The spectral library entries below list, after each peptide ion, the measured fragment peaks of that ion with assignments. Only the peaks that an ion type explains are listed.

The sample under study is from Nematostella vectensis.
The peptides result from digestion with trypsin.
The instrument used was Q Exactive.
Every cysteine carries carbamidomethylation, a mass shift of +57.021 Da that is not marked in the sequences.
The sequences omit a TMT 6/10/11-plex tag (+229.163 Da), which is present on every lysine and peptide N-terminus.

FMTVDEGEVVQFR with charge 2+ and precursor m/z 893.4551
102.055 | 0.09 Imm-E
120.081 | 0.10 Imm-F
158.092 | 0.12 y1-NH3
175.118 | 0.43 y1
230.169 | 1.00 tag ion
305.160 | 0.10 y2-NH3
322.186 | 0.08 y2
349.242 | 0.22 a1
377.237 | 0.39 b1
480.283 | 0.06 a2
508.277 | 0.22 b2
609.325 | 0.21 b3
648.380 | 0.13 y5
708.394 | 0.11 b4
823.419 | 0.32 b5
834.443 | 0.20 y7
952.463 | 0.12 b6
963.486 | 0.43 y8
1009.487 | 0.09 b7
1078.513 | 0.16 y9
1110.533 | 0.07 a8
1138.526 | 0.28 b8
1177.580 | 0.11 y10
1237.588 | 0.16 b9
1278.628 | 0.18 y11
1336.662 | 0.10 b10
1409.668 | 0.23 y12
Assignment confidence: high, 99%

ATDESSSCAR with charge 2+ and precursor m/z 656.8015
112.087 | 0.18 Imm-R-NH3
133.043 | 0.42 Imm-C(cam)
158.092 | 0.30 y1-NH3
175.118 | 0.96 y1
229.129 | 0.24 y2-NH3
230.169 | 0.94 tag ion
246.155 | 0.15 y2
273.211 | 0.34 a1
301.206 | 0.48 b1
389.158 | 0.17 y3-NH3
402.253 | 0.15 b2
517.280 | 0.92 b3
646.322 | 0.37 b4
667.280 | 0.46 y6
733.353 | 0.33 b5
778.312 | 0.12 y7-H2O
796.322 | 1.00 y7
802.375 | 0.17 b6-H2O
820.385 | 0.26 b6
879.421 | 0.12 a7
889.408 | 0.24 b7-H2O
907.416 | 0.33 b7
911.348 | 0.18 y8
1012.396 | 0.46 y9
1039.455 | 0.15 a8
1067.448 | 0.18 b8
Assignment confidence: high, 99%

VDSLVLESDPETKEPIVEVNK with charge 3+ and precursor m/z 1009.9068
230.169 | 0.81 tag ion
301.243 | 0.06 a1
329.237 | 0.12 b1
376.274 | 0.29 y1
444.264 | 0.30 b2
490.317 | 0.14 y2
531.295 | 0.14 b3
589.385 | 0.11 y3
616.385 | 0.10 a4
644.380 | 0.26 b4
718.427 | 0.13 y4
743.448 | 0.23 b5
814.448 | 0.12 internal-PETKE
817.497 | 0.09 y5
856.530 | 0.13 b6
985.574 | 0.16 b7
1004.234 | 0.07 prec-NH3 3+
1027.632 | 0.32 y7
1086.586 | 0.08 y15 2+
1187.633 | 0.54 b9
1614.978 | 0.11 y10
1841.072 | 1.00 y12
2001.073 | 0.19 b14
2043.136 | 0.05 y14
Assignment confidence: high, 99%

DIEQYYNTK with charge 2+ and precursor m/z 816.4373
136.075 | 0.10 Imm-Y
230.169 | 1.00 tag ion
345.196 | 0.94 b1
376.274 | 0.38 y1
430.285 | 0.24 a2
458.279 | 0.31 b2
477.322 | 0.31 y2
559.326 | 0.14 a3
587.322 | 0.53 b3
591.364 | 0.36 y3
687.385 | 0.15 a4
715.379 | 0.59 b4
754.427 | 0.42 y4
807.430 | 0.14 prec-H2O 2+
850.447 | 0.17 a5
878.442 | 0.46 b5
917.489 | 0.34 y5
1013.509 | 0.07 a6
1028.519 | 0.08 y6-NH3
1041.505 | 0.25 b6
1045.548 | 0.21 y6
1155.548 | 0.19 b7
1156.574 | 0.06 y7-H2O
1174.589 | 0.23 y7
1256.594 | 0.06 b8
1287.673 | 0.16 y8
Assignment confidence: high, 99%

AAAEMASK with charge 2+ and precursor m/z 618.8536
230.169 | 1.00 tag ion
273.211 | 0.16 a1
301.206 | 0.29 b1
344.248 | 0.08 a2
372.243 | 0.23 b2
376.274 | 0.26 y1
443.279 | 0.18 b3
463.305 | 0.21 y2
534.343 | 0.20 y3
544.327 | 0.07 a4
572.321 | 0.32 b4
665.382 | 0.19 y4
675.367 | 0.05 a5
703.361 | 0.26 b5
774.398 | 0.19 b6
794.424 | 0.10 y5
861.430 | 0.11 b7
865.459 | 0.15 y6
936.497 | 0.21 y7
Assignment confidence: high, 99%

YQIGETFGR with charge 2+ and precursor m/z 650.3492
112.087 | 0.21 Imm-R-NH3
120.081 | 0.53 Imm-F
136.075 | 0.19 Imm-Y
158.092 | 0.25 y1-NH3
175.118 | 0.61 y1
215.113 | 0.20 y2-NH3
230.169 | 1.00 tag ion
362.181 | 0.11 y3-NH3
365.237 | 0.19 a1
379.207 | 0.10 y3
393.232 | 0.32 b1
480.255 | 0.27 y4
493.295 | 0.09 a2
521.291 | 0.49 b2
606.379 | 0.09 a3
634.374 | 0.19 b3
666.318 | 0.22 y6
691.395 | 0.19 b4
779.402 | 0.19 y7
792.443 | 0.13 a5
820.437 | 0.40 b5
903.472 | 0.10 b6-H2O
907.460 | 0.24 y8
921.485 | 0.29 b6
Assignment confidence: high, 99%